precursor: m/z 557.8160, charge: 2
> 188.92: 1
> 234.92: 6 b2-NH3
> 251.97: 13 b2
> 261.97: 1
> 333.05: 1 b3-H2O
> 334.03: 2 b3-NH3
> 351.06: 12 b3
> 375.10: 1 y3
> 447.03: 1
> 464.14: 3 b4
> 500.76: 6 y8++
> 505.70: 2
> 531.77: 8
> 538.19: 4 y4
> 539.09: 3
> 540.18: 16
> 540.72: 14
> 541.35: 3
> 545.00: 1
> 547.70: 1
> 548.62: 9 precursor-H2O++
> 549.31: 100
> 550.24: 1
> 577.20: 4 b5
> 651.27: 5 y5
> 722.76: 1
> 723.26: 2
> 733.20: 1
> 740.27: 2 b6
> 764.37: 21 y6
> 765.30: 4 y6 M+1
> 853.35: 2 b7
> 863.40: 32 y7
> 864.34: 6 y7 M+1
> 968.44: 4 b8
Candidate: NHVLIYLDK
Probability: 0.99
PTMs: none; Chemical formula: C52H83N13O14; Calculated mass: 1113.6182 Da; Mass error: -0.7 ppm; Explained intensity: 47%; Backbone bonds with an ion: 8 of 8; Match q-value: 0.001; Termini: one end was not made by the enzyme; Residues the ladder does not order: none

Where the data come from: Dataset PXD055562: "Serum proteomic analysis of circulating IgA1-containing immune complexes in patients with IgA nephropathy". organism=Homo sapiens. The peptides come from proteins digested with trypsin. Which instrument? LTQ Orbitrap Velos. Fragment m/z values are accurate only to about 0.5.